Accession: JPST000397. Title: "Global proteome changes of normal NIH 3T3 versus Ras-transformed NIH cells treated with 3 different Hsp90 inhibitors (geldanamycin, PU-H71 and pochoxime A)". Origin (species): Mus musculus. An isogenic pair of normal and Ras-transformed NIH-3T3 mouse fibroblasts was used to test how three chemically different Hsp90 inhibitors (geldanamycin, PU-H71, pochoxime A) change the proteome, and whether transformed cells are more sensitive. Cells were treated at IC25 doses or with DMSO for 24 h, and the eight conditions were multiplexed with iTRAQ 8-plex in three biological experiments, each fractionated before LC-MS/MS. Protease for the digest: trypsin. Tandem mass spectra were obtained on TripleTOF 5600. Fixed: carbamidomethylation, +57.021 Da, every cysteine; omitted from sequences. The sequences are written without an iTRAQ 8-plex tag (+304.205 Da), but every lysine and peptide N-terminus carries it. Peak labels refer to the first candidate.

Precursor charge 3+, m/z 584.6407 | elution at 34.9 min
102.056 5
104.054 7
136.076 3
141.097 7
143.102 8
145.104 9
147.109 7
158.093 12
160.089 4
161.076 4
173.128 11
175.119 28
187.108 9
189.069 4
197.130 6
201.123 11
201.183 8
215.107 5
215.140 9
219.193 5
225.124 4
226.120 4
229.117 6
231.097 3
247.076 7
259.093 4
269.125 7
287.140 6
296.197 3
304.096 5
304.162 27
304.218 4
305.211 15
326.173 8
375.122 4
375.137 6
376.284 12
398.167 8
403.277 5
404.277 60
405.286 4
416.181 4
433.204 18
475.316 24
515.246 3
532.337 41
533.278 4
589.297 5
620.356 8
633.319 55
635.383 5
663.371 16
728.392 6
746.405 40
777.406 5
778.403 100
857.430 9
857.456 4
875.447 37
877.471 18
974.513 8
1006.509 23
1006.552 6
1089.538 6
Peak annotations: 778.403 is b5 | 404.277 is b1 | 633.319 is y5 | 532.337 is b3 | 746.405 is y6 | 875.447 is y7 | 175.119 is y1 | 304.162 is y2 | 475.316 is b2 | 1006.509 is b7 | 877.471 is b6 | 433.204 is y3 | 663.371 is b4 | 305.211 is whole tag | 376.284 is a1 | 158.093 is y1-NH3 | 173.128 is internal TV-CO | 201.123 is internal TV | 857.430 is y7-H2O | 215.140 is internal LT | 974.513 is y8 | 247.076 is internal MD | 104.054 is immonium M | 287.140 is y2-NH3 | 728.392 is y6-H2O | 1089.538 is y9 | 229.117 is internal VE | 635.383 is a4 | 102.056 is immonium E | 304.096 is internal GMD | 416.181 is y3-NH3 | 259.093 is internal EE | 189.069 is internal GM | 515.246 is y4-NH3 | 231.097 is internal EE-CO
Match: VAGMDVELTVEER, confident, 99%
Elemental formula: C67[13C]7H126N19[15N]O26S; Matched intensity: 80%; Backbone bonds with an ion: 11 of 12; Protein: 14-3-3 protein epsilon (Ywhae, P62259); Residues: 30-42; Order not shown by the fragments: T9-V10